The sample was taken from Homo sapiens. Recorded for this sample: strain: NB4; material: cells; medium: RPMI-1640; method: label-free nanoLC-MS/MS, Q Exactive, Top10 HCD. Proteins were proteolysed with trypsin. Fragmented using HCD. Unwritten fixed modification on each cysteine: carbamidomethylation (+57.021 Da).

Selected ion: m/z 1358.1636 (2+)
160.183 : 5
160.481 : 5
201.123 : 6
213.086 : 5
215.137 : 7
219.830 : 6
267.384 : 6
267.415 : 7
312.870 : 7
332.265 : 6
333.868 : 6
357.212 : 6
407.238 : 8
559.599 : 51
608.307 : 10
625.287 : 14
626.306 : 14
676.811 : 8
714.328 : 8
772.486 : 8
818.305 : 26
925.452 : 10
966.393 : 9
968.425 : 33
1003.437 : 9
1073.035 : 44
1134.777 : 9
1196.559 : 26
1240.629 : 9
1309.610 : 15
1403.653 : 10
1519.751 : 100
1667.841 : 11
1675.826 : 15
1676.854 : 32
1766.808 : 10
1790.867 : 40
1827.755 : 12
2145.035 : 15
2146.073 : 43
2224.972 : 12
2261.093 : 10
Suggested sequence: GVDLDAPGSIN[+0.9840]GVPLLEVDLDSFEDK
Match confidence: 90%
Theoretical neutral mass: 2714.3174 Da | Share of listed intensity explained: 46% | Backbone bonds with an ion: 7 of 25 | Taxon: Homo sapiens | Measured neutral mass: 2714.313 Da
Peak assignments: 1519.751 -> y13, 1073.035 -> y20++, 1790.867 -> y16, 968.425 -> y8, 1196.559 -> b13, 2145.035 -> y20, 1309.610 -> y11, 1675.826 -> y15, 625.287 -> y5, 925.452 -> b10, 201.123 -> SI internal